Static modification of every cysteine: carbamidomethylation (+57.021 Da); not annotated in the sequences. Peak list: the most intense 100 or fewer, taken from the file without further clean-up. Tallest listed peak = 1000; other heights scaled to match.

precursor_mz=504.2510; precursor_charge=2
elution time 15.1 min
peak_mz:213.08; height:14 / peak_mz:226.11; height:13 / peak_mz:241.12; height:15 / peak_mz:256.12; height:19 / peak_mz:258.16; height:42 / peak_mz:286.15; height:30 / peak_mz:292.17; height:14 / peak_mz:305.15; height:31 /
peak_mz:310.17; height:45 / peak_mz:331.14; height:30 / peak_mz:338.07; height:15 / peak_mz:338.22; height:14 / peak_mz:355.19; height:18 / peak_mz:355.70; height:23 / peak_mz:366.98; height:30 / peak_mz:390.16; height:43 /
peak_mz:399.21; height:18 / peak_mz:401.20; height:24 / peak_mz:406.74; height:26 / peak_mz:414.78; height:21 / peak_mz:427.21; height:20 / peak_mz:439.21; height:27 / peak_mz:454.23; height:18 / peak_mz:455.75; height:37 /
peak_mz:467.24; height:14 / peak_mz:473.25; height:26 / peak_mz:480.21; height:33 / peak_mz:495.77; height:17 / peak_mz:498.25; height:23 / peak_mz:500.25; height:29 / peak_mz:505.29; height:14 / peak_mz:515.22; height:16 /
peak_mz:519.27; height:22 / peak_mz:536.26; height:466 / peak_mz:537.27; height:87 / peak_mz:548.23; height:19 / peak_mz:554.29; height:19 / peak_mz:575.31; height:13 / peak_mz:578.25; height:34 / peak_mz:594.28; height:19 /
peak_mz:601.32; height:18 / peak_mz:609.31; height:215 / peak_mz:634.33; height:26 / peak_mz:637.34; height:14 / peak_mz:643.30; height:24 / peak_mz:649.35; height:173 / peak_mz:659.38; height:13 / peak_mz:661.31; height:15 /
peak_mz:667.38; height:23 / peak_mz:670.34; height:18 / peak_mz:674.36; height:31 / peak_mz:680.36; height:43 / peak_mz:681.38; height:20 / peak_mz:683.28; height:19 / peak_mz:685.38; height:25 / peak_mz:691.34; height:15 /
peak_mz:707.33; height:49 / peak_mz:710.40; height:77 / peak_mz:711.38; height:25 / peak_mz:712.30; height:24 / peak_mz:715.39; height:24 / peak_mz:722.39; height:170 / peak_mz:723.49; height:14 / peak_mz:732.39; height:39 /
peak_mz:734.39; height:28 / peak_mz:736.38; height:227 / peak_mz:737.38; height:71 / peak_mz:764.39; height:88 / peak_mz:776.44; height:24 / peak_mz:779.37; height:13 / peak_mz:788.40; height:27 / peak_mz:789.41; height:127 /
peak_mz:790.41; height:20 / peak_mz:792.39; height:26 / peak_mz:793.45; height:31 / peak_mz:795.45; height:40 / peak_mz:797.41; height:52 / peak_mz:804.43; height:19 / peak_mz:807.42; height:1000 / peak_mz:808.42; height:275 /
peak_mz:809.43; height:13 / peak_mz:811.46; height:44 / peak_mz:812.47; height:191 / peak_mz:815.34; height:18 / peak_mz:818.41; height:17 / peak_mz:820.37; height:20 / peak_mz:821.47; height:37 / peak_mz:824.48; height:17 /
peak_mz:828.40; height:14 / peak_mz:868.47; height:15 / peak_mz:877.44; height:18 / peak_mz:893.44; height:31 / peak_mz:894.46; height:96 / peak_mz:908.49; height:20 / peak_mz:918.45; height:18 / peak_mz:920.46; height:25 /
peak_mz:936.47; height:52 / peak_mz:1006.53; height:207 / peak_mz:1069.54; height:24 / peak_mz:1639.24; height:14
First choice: AEASLPEYK
Match confidence: 99%
Elemental formula: C45H70N10O16
Calculated monoisotopic mass: 1006.4971 Da
Mass error: -9.6 ppm
Share of listed intensity explained: 47%
Cleavages seen: 7 of 8
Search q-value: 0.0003
Protein: Nap family protein (PDIGIT_LOCUS2735, A0A9W4U4G3)
Residues: 198-206
Taxon: Periconia digitata
Precursor neutral mass: 1006.487 Da
Interpreted peaks: y2 310.17 | PEY internal 390.16 | EASL internal 401.20 | SLPE internal 427.21 | y3 439.21 | b5-H2O 454.23 | y4 536.26 | y4 13C 537.27 | y5 649.35 | y6 736.38 | y7-H2O 789.41 | y7 807.42 | y7 13C 808.42 | y7 13C2 809.43 | y8-H2O 918.45 | y8 936.47

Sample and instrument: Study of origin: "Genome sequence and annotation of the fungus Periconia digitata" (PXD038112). The sample derives from Periconia digitata. Sample conditions: strain: Y3 (CNCM I-4278); material: mycelium. The protease used was trypsin. Mass spectrometer used: timsTOF Pro.